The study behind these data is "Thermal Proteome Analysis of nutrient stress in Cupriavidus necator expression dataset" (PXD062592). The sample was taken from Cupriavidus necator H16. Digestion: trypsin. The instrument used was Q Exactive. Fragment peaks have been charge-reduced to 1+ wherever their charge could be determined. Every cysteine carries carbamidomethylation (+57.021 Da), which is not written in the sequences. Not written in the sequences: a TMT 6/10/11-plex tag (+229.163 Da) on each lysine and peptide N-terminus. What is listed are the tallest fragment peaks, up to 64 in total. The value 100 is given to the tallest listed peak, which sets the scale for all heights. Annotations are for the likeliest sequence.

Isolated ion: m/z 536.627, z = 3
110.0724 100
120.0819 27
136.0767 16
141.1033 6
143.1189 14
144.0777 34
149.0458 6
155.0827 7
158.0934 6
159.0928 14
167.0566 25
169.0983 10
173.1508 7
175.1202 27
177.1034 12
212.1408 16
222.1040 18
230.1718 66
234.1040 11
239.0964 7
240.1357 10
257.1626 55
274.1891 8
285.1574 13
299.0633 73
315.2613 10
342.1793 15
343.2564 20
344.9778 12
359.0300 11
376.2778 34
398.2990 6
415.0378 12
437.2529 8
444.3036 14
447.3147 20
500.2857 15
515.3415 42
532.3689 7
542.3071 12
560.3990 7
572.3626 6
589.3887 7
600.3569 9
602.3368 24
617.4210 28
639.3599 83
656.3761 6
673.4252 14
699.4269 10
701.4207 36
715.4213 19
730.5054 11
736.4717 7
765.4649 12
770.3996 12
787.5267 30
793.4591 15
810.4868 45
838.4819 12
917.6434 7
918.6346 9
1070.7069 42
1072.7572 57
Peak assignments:
- y1 +R, 175.1202
- y2 +V, 274.1891
- y6, 542.3071
- y7 +P, 639.3599
- y8 +M, 770.3996
- b1 +I, 343.2564
- b2 +T, 444.3036
- b3 +A, 515.3415
- b4 +W, 701.4207
- b5 +H, 838.4819
- y1-NH3, 158.0934
- y2-NH3, 257.1626
- a1, 315.2613
- a4, 673.4252
- a5, 810.4868
- immonium H, 110.0724
- immonium W, 159.0928
- whole tag, 230.1718
Sequence: ITAWHMPGGPGVR
ID confidence: very high, 99%
Lower-ranked matches: -
Chemical formula: C70[13C]4H115N20[15N]O17S; Matched intensity: 43%; Cleavages seen: 9 of 12; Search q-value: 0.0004; Protein: Biotin carboxylase (accC2, Q0K6X4); Protein positions: 354-366; Species: Cupriavidus necator; Observed mass: 1606.859 Da; Order not fixed by the main ion series: G8-G11